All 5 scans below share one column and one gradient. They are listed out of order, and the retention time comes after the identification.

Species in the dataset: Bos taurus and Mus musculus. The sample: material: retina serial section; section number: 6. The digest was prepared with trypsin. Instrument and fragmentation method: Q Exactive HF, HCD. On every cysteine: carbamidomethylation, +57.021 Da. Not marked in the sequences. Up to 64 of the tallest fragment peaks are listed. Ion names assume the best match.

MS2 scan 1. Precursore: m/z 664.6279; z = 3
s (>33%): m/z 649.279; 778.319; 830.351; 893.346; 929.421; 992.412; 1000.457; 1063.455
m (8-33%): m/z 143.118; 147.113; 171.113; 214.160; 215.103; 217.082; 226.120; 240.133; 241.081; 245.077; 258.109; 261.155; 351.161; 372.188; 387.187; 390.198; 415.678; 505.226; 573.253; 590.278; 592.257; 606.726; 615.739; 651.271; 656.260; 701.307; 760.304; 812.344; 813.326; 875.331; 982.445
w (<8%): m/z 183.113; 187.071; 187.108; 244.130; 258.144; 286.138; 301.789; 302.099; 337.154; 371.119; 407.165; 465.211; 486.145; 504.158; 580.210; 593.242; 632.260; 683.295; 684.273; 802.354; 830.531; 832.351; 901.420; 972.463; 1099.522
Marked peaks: 830.35 [b7]; 893.35 [y8]; 649.28 [y6]; 1000.46 [b9]; 778.32 [y7]; 992.41 [y9]; 929.42 [b8]; 1063.46 [y10]; 261.16 [y2]; 701.31 [b6]; 245.08 [internal DE]; 143.12 [internal VA-CO]; 372.19 [y3-H2O]; 573.25 [b5]; 592.26 [y5]; 760.30 [y7-H2O]; 415.68 [b7++]; 505.23 [y4]; 217.08 [internal DE-CO]; 390.20 [y3]; 813.33 [b7-NH3]; 258.11 [internal EQ]; 812.34 [b7-H2O]; 215.10 [internal VD]; 171.11 [internal VA]; 147.11 [y1]; 387.19 [b3]; 351.16 [b6++]; 240.13 [b2-H2O]; 982.45 [b9-H2O]; 875.33 [y8-H2O]; 187.07 [internal EG]; 244.13 [y2-NH3]; 286.14 [internal AVD]; 901.42 [a8]; 302.10 [internal DEG]; 972.46 [a9]; 802.35 [a7]; 258.14 [b2]; 187.11 [internal VD-CO]; 683.30 [b6-H2O]; 1099.52 [b10]; 465.21 [b8++]; 407.17 [b7-NH3++]
Hits:
1. KEEGEQEVAVDEGSDENK: firm
Recorded at 27.5 min

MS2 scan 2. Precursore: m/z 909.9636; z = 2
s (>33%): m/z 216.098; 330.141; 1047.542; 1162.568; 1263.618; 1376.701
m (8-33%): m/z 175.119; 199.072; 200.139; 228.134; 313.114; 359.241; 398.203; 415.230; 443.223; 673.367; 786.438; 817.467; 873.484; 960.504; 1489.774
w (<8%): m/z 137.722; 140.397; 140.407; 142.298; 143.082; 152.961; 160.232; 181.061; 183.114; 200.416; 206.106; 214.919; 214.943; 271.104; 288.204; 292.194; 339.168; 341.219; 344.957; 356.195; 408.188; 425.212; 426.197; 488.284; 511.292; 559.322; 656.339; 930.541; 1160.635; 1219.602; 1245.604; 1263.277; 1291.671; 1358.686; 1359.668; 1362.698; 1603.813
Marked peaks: 1263.62 [y12]; 216.10 [b2]; 1376.70 [y13]; 330.14 [b3]; 1047.54 [y10]; 1162.57 [y11]; 443.22 [b4]; 415.23 [a4]; 200.14 [internal NI-CO]; 960.50 [y9]; 873.48 [y8]; 313.11 [b3-NH3]; 175.12 [y1]; 228.13 [internal NI]; 359.24 [y3]; 673.37 [y6]; 199.07 [b2-NH3]; 1489.77 [y14]; 786.44 [y7]; 341.22 [internal NII]; 1245.60 [y12-H2O]; 559.32 [y5]; 1603.81 [y15]; 488.28 [y4]; 426.20 [b4-NH3]; 1358.69 [y13-H2O]; 1359.67 [y13-NH3]; 425.21 [b4-H2O]; 288.20 [y2]; 656.34 [y6-NH3]; 356.20 [internal QNI]
Hits:
1. SQNIITDSSSLNAEAIR: firm
Recorded at 61.5 min

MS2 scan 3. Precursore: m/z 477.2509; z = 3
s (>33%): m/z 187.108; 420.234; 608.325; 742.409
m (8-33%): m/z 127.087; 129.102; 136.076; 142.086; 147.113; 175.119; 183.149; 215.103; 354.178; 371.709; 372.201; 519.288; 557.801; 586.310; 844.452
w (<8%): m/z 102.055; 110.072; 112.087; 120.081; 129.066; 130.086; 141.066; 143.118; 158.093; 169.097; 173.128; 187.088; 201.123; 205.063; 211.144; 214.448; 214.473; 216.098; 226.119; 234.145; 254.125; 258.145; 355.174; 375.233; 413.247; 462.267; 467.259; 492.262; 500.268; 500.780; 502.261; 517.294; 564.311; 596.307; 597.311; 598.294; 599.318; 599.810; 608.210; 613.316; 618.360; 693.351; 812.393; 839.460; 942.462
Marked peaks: 187.11 [a2]; 608.33 [y11++]; 844.45 [y8]; 175.12 [y1]; 519.29 [y5]; 557.80 [y10++]; 215.10 [b2]; 372.20 [y10+++]; 618.36 [y6]; 599.32 [y11-H2O++]; 201.12 [internal VT]; 502.26 [y5-NH3]; 216.10 [internal TN]; 462.27 [y4]; 812.39 [b7]; 492.26 [y9-NH3++]; 158.09 [y1-NH3]; 500.78 [y9++]; 599.81 [y11-NH3++]; 375.23 [y3]; 112.09 [R-NH3 immonium]; 102.06 [E immonium]; 173.13 [internal VT-CO]
Hits:
1. DVTNRPEVGSTVR: firm
Recorded at 32.1 min

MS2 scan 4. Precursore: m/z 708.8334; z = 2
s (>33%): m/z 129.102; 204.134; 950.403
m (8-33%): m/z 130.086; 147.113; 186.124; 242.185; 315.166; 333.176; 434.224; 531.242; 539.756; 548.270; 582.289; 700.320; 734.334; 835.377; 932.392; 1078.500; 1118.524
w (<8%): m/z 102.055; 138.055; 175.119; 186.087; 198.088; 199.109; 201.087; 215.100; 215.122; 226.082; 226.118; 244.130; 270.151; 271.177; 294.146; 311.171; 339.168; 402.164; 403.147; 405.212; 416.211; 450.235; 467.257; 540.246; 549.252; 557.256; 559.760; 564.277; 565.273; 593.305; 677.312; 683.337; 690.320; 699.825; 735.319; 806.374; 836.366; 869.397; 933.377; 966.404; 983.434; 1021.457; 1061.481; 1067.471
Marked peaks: 129.10 [y1-H2O]; 204.13 [y2]; 950.40 [y9]; 835.38 [y8]; 582.29 [b5]; 434.22 [y4]; 734.33 [y7]; 315.17 [y3-H2O]; 333.18 [y3]; 147.11 [y1]; 700.32 [precursor-NH3++]; 186.12 [y2-H2O]; 539.76 [y10++]; 242.19 [internal LK]; 548.27 [y5]; 1078.50 [y10]; 531.24 [y5-NH3]; 932.39 [y9-H2O]; 130.09 [y1-NH3]; 699.83 [precursor-H2O++]; 683.34 [b6]; 564.28 [b5-H2O]; 983.43 [b9]; 311.17 [a3]; 102.06 [E immonium]; 869.40 [b8]; 450.24 [b4-NH3]; 677.31 [y6]; 339.17 [b3]; 226.08 [b2]; 933.38 [y9-NH3]; 403.15 [internal DTGE]; 244.13 [internal KD]; 467.26 [b4]; 966.40 [b9-NH3]; 1067.47 [b10-NH3]; 1061.48 [y10-NH3]; 402.16 [internal TGEN]; 198.09 [a2]; 416.21 [y4-H2O]
Hits:
1. [Gln->pyro-Glu]-QNLKDTGENTEGK: firm
Recorded at 27.1 min

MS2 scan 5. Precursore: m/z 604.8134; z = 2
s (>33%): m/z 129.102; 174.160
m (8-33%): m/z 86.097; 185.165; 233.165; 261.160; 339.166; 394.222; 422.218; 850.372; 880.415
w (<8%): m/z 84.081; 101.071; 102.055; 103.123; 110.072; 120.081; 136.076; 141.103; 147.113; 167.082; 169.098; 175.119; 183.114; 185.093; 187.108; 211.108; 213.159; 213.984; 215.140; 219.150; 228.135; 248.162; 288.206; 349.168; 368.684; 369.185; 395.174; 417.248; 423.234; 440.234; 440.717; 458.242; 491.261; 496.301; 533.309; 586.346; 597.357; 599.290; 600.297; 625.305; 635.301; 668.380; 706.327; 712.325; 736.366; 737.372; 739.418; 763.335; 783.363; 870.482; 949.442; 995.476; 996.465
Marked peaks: 850.37 [b8]; 86.10 [L/I immonium]; 339.17 [b3]; 175.12 [y1]; 110.07 [H immonium]; 739.42 [y7]; 668.38 [y6]; 101.07 [Q immonium]; 183.11 [a2]; 597.36 [y5]; 211.11 [b2]; 496.30 [y4]
Hits:
1. [Gln->pyro-Glu]-QVQMAATHIAR: firm
Recorded at 49.4 min